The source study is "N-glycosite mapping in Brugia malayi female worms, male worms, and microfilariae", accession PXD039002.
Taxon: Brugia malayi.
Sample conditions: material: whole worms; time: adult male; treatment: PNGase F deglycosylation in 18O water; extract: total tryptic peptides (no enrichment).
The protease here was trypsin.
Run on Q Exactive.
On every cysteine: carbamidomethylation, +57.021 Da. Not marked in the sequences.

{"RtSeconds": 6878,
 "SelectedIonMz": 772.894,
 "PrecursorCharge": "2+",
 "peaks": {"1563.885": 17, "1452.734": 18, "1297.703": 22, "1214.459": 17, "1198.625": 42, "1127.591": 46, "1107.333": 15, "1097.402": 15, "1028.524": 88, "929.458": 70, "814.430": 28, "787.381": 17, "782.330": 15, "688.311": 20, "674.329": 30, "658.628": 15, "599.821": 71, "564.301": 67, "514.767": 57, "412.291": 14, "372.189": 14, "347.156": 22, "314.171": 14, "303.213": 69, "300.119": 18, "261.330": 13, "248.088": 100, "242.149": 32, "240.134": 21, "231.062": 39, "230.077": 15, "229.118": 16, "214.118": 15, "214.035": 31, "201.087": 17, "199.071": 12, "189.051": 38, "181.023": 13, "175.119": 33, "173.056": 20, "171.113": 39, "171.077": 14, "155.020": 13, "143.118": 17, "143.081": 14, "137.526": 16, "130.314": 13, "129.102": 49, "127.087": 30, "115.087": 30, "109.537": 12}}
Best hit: AAVEKDTVDVVAVND
Estimated confidence: 99%
Lower-ranked matches: nothing close
PTMs: none | Calculated mass: 1543.7730 Da | Share of listed intensity explained: 57% | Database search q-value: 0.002 | Cleavage: one end was not made by the enzyme | Order taken from the database: E4-V8, N14-D15
Marked peaks: [(248.088, "y2"), (347.156, "y3"), (143.081, "b2"), (242.149, "b3"), (814.430, "b8"), (929.458, "b9"), (1028.524, "b10"), (514.767, "b10²⁺"), (1127.591, "b11"), (564.301, "b11²⁺"), (1198.625, "b12"), (599.821, "b12²⁺"), (1297.703, "b13"), (230.077, "y2-H2O"), (231.062, "y2-NH3"), (115.087, "a2"), (143.118, "internal AV-CO"), (171.113, "internal AV"), (214.118, "internal VN"), (229.118, "internal VE"), (314.171, "internal VDV")]